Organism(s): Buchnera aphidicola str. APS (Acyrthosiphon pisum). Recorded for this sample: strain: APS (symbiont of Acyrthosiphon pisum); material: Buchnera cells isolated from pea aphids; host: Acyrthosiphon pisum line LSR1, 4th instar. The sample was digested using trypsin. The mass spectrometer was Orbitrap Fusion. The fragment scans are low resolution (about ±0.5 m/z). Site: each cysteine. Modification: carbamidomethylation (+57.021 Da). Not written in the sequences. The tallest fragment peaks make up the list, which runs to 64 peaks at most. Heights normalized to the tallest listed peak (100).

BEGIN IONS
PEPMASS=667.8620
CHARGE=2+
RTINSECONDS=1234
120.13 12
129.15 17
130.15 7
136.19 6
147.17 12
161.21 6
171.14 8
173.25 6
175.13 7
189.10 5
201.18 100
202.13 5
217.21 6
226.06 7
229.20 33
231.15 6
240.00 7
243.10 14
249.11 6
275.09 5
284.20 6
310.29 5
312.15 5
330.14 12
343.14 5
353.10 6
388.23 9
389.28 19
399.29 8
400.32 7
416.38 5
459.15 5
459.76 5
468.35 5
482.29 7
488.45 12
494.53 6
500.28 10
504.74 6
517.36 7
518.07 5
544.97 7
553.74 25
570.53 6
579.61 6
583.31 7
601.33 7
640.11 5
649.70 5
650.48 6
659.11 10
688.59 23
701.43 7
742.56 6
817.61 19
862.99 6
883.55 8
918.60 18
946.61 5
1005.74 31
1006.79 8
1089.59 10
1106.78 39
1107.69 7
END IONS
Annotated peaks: y1 +K at 147.17, y4 +VNK at 488.45, y6 +SL at 688.59, y7 +E at 817.61, y8 +T at 918.60, y9 +S at 1005.74, y10 +T at 1106.78, y10++ at 553.74, b2 +DI at 229.20, b3 +T at 330.14, b9 at 946.61, y1-H2O at 129.15, y10-NH3 at 1089.59, b3-H2O at 312.15, b4-H2O at 399.29, b5-H2O at 500.28, a2 at 201.18, y3 or a4 at 389.28, parent-H2O++ at 659.11, y9 13C at 1006.79, y10 13C at 1107.69
First choice: DITSTESLVNKK - very strong
Error: +0.4 ppm | Cleavages seen: 8 of 11 | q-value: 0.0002 | Neutral mass: 1333.709 Da | Residues the ladder does not order: D1-I2, S7-L8, N10-K11